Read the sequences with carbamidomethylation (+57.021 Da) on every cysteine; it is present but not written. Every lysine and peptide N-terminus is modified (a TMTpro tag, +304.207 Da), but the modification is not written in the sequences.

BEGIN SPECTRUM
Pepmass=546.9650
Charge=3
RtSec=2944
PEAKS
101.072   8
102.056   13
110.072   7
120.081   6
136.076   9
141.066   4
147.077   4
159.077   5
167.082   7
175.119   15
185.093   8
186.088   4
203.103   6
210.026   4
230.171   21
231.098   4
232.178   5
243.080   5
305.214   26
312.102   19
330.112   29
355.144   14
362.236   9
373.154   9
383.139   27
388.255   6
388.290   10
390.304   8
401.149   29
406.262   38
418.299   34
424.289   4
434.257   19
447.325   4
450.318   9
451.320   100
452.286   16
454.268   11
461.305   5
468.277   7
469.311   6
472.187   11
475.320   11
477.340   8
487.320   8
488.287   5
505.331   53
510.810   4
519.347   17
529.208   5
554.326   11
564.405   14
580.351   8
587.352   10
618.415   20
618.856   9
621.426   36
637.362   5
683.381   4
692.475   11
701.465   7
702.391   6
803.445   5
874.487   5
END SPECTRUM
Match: FQGQATDVEIAR (0.90)
Mods: only the fixed ones
Molecular formula: C65[13C]7H116N18[15N]2O23
Calculated mass: 1637.8698 Da
Intensity explained: 15%
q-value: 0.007
Observed mass: 1637.873 Da
Stretches of unproven order: Q4-A5, E9-A11
Assignments:
- 101.072: imm. Q
- 102.056: imm. E
- 120.081: imm. F
- 175.119: y1
- 305.214: intact tag
- 424.289: a1
- 452.286: b1
- 488.287: y4
- 580.351: b2
- 587.352: y5
- 637.362: b3
- 702.391: y6
- 803.445: y7

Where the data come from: The sample was sourced from Arabidopsis thaliana. Sample conditions: material: seedlings; medium: MS solid medium. Digestion: trypsin. The mass spectrometer used was Q Exactive HF, with HCD as the fragmentation method.